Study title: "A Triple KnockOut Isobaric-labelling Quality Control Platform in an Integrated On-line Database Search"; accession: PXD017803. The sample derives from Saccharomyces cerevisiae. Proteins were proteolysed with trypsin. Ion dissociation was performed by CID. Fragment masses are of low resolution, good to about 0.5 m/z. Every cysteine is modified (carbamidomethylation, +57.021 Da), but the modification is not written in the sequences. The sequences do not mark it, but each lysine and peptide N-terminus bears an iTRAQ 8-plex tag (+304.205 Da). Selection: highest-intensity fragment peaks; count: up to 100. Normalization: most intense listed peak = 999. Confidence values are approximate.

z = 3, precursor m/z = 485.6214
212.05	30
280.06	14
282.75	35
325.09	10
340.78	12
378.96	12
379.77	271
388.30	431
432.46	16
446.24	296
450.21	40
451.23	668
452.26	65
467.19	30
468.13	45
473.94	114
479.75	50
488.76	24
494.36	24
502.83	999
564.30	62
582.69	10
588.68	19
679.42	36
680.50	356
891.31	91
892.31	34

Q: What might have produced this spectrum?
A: YPDPNIK - 99%

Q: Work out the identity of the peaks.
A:
282.75: y2^2+
388.30: y4^2+
446.24: b5^2+ or y5^2+
451.23: y1
452.26: y1 M+1
468.13: b1
479.75: precursor-H2O^3+
502.83: b6^2+
564.30: y2
680.50: b3
891.31: b5
892.31: b5 M+1

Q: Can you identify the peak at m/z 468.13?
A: The peak at m/z 468.13 is b1: the first residue (Y), charge 1+.